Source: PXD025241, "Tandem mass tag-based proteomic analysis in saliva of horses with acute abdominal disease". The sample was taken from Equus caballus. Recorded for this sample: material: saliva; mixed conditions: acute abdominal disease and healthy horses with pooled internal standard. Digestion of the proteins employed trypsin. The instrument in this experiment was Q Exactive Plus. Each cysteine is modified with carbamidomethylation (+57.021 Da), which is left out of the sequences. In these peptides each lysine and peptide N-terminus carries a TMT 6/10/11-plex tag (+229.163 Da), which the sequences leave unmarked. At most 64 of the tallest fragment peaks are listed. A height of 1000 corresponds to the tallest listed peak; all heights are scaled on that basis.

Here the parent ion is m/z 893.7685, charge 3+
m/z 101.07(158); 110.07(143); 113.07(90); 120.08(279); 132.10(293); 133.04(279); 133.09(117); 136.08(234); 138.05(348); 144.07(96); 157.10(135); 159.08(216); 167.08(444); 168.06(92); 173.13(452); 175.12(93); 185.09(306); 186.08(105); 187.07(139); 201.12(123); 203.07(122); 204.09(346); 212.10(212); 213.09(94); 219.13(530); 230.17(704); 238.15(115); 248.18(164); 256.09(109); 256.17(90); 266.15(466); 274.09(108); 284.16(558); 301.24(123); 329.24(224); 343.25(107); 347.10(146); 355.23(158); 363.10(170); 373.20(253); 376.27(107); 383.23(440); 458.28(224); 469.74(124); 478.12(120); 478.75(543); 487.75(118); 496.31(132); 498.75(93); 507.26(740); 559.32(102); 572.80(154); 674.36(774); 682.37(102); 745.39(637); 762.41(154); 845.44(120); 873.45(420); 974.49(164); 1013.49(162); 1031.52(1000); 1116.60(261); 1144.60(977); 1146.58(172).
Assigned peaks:
* 132.10 = y1
* 219.13 = y2
* 329.24 = b1
* 458.28 = b2
* 559.32 = b3
* 674.36 = b4
* 745.39 = b5
* 873.45 = b6
* 974.49 = b7
* 1031.52 = b8
* 1144.60 = b9
* 201.12 = y2-H2O
* 301.24 = a1
* 1116.60 = a9
* 266.15 = int(PSV-H2O)
* 284.16 = int(PSV)
* 347.10 = int(GEC)
* 363.10 = int(CSD)
* 383.23 = int(PSVV)
* 478.12 = int(CSDD)
* 496.31 = int(PSVVL)
* 101.07 = immonium Q
* 133.04 = immonium C(cam)
* 230.17 = cleaved tag
Rank 1: VETDAQTGLPSVVLGECSDDSASI (confidence 0.90)
Modifications: only the fixed ones
Formula: C108[13C]4H184N27[15N]O45S
Bonds covered: 11 of 23
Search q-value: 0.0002